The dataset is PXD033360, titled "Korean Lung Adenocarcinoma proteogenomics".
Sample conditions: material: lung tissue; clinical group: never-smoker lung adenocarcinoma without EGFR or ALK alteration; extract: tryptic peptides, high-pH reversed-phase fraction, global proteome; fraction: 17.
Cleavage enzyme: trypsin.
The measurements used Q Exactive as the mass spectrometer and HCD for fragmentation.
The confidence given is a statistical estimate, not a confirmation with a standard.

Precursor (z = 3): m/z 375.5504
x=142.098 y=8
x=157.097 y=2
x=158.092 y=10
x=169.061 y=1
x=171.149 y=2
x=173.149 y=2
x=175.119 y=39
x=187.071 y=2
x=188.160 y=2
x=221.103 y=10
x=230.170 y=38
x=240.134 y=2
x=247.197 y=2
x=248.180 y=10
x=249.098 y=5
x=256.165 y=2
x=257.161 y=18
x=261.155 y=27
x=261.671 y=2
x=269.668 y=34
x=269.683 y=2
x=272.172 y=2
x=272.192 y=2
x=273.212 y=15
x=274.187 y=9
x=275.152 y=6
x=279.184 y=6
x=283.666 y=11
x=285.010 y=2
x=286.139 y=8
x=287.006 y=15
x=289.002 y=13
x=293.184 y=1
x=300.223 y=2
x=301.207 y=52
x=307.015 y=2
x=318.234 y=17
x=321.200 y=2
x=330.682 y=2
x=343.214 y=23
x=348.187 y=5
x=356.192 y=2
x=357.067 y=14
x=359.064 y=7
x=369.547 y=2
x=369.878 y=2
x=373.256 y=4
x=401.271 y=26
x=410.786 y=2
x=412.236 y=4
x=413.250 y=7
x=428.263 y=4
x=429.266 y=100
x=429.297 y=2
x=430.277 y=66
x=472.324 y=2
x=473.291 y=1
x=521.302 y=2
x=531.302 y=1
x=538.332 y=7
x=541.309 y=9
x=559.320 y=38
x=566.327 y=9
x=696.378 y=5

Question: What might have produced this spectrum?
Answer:
* [TMT6plex]-AQHEGVVR - high

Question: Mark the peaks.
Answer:
| m/z | ion |
|---|---|
| 429.266 | b2 |
| 430.277 | y4 |
| 301.207 | b1 |
| 175.119 | y1 |
| 230.170 | tag ion |
| 559.320 | y5 |
| 401.271 | a2 |
| 257.161 | y2-NH3 |
| 273.212 | a1 |
| 283.666 | b3++ |
| 158.092 | y1-NH3 |
| 541.309 | y5-H2O |
| 274.187 | y2 |
| 566.327 | b3 |
| 286.139 | int(EGV) |
| 538.332 | a3 |
| 413.250 | y4-NH3 |
| 275.152 | b3-NH3++ |
| 348.187 | b4++ |
| 696.378 | y6 |
| 373.256 | y3 |
| 412.236 | b2-NH3 |
| 157.097 | int(GV) |
| 187.071 | int(EG) |
| 369.878 | p-NH3+++ |
| 256.165 | int(GVV) |
| 369.547 | p-H2O+++ |
| 169.061 | int(EG-H2O) |